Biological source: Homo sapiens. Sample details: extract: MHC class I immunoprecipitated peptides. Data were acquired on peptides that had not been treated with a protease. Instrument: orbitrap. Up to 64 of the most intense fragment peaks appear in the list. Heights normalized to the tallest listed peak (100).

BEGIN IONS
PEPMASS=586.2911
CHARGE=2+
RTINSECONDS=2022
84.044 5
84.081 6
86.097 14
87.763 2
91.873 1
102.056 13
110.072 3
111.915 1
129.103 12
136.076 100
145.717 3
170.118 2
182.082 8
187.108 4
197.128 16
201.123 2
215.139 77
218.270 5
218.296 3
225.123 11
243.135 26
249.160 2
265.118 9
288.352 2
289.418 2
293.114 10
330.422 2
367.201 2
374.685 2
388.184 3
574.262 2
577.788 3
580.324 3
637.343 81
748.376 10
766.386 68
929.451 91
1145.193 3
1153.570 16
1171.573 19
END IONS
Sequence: ELYEGGRKGY
Confidence in the match: very high
Mods: none
Precursor error: +0.6 ppm
Bonds covered: 6 of 9
Protein match: ATP-dependent DNA helicase Q5 (RECQL5, O94762)
Residues: 469-478
Observed mass: 1170.568 Da
Residues whose order the peaks leave open: E1-L2, G6-R7, K8-G9
Peak assignments:
- 136.08: immonium Y
- 929.45: y8
- 637.34: y6
- 215.14: a2
- 766.39: y7
- 243.14: b2
- 1171.57: parent
- 86.10: immonium L/I
- 102.06: a1
- 225.12: b2-H2O
- 748.38: y7-H2O
- 293.11: internal YE
- 265.12: internal YE-CO
- 182.08: y1
- 84.08: immonium K-NH3
- 84.04: immonium E-H2O
- 388.18: b3-H2O
- 580.32: y5
- 367.20: y3